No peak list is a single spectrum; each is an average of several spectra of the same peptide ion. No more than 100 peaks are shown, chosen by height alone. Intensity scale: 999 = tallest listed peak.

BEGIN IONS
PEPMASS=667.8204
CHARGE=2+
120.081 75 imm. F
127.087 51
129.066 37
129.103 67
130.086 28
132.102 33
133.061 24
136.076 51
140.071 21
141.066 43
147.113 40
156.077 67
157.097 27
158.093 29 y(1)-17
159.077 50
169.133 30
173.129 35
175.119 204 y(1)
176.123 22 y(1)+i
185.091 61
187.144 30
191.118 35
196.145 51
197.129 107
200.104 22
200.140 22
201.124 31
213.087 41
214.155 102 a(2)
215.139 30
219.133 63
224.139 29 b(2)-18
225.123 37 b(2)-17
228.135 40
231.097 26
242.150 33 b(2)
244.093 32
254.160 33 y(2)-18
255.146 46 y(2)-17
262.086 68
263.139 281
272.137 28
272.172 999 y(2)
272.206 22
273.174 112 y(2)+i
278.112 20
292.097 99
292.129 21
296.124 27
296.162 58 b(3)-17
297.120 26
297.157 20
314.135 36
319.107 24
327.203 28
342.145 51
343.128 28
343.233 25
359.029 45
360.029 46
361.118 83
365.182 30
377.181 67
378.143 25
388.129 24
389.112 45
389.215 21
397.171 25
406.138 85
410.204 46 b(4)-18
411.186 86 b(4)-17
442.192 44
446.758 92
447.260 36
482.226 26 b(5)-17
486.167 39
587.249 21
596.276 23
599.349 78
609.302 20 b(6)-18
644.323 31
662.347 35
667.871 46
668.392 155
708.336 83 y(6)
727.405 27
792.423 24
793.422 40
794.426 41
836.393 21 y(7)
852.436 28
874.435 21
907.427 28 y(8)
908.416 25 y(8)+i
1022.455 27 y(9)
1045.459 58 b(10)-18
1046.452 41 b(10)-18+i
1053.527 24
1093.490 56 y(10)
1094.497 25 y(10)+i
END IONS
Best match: QLADAQSSFDPR - 99%
Elemental formula: C56H87N17O21
Calculated monoisotopic mass: 1333.6262 Da
Explained intensity: 41%
Bond coverage: 7 of 11
Protein: Curved DNA-binding protein (cbpA, P36659)

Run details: Taxonomy: Escherichia coli. The method of fragmentation was HCD.